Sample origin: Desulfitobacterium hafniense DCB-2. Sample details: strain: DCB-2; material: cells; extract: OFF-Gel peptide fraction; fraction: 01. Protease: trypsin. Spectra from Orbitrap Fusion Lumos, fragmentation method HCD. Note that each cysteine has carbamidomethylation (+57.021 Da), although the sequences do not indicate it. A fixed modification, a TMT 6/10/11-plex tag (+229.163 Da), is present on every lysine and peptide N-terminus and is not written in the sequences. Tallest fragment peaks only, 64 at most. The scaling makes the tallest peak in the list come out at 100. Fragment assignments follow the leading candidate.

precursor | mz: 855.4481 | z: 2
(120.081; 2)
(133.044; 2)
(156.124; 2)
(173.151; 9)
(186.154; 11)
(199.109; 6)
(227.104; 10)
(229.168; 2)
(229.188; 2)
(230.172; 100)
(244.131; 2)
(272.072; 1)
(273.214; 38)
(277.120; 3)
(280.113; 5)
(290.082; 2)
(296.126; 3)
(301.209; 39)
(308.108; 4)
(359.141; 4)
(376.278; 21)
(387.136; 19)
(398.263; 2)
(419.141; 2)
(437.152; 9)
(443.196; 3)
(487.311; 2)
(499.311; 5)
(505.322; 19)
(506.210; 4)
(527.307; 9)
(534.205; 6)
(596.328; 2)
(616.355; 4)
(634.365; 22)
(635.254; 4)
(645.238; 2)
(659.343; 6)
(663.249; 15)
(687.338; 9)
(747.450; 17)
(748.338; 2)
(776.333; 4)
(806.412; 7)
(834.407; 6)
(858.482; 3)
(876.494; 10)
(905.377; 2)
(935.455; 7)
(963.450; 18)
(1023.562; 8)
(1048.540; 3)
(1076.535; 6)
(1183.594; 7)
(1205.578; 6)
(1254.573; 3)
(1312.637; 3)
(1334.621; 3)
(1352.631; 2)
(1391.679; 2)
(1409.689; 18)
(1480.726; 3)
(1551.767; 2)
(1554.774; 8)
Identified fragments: y1 +K 376.278 | y2 +E 505.322 | y3 +E 634.365 | y4 +I 747.450 | y5 +E 876.494 | y6 +F 1023.562 | y7 +C 1183.594 | y8 +E 1312.637 | y9 +P 1409.689 | b1 +A 301.209 | b2 +P 398.263 | b3 +E 527.307 | b4 +C 687.338 | b5 +F 834.407 | b6 +E 963.450 | b7 +I 1076.535 | b8 +E 1205.578 | b9 +E 1334.621 | y2-H2O 487.311 | y3-H2O 616.355 | y5-H2O 858.482 | y9-H2O 1391.679 | a1 273.214 | a3 499.311 | a4 659.343 | a5 806.412 | a6 935.455 | a7 1048.540 | internal PE-CO 199.109 | internal PE 227.104 | internal EC-H2O 272.072 | internal FE 277.120 | internal CF-CO 280.113 | internal EC 290.082 | internal CF 308.108 | internal PEC 387.136 | internal ECF-H2O 419.141 | internal ECF 437.152 | internal PECF 534.205 | internal PECFE 663.249 | internal PECFEI 776.333 | imm. F 120.081 | imm. C(cam) 133.044 | intact tag 230.172
Assignment: APECFEIEEK - 0.99
Precursor mass error: +4.0 ppm | Backbone bonds with an ion: 9 of 9 | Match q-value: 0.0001 | Measured neutral mass: 1708.882 Da | Order not fixed by the main ion series: none